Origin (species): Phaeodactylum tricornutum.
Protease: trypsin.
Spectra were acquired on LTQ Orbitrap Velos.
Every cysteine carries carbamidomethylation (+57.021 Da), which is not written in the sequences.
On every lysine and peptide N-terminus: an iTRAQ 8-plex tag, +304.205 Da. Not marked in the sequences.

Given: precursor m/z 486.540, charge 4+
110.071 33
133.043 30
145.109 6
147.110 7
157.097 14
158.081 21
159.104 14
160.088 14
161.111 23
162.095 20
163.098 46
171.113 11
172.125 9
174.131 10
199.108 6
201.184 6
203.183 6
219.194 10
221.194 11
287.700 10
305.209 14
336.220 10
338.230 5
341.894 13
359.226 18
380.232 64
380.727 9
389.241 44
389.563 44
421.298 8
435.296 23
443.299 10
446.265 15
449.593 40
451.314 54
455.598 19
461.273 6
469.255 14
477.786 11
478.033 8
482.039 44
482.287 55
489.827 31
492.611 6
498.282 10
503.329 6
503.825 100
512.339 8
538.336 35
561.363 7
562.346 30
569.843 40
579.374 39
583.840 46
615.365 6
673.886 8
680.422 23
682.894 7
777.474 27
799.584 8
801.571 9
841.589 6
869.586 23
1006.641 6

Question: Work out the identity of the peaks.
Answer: y1 at 451.314 | y2 at 579.374 | y3 at 680.422 | y4 at 777.474 | y4(2+) at 389.241 | y5(2+) at 469.255 | b2(2+) at 287.700 | b5 at 869.586 | b5(2+) at 435.296 | b6 at 1006.641 | b6(2+) at 503.825 | b6(3+) at 336.220 | b7(2+) at 583.840 | b7(3+) at 389.563 | b9(2+) at 682.894 | b9(3+) at 455.598 | b10(3+) at 498.282 | y2-18 at 561.363 | y2-17 at 562.346 | y4-18(2+) at 380.232 | y4-17(2+) at 380.727 | b9-18(2+) at 673.886 | a5 at 841.589 | parent-18(4+) at 482.039 | parent-17(4+) at 482.287 | PT-28 internal at 171.113 | PT internal at 199.108 | imm H at 110.071 | imm C(cam) at 133.043 | whole tag at 305.209

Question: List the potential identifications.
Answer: LRPVVHCPTQK (confidence 99%)

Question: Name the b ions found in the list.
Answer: b2, b5, b6, b7, b9 and b10.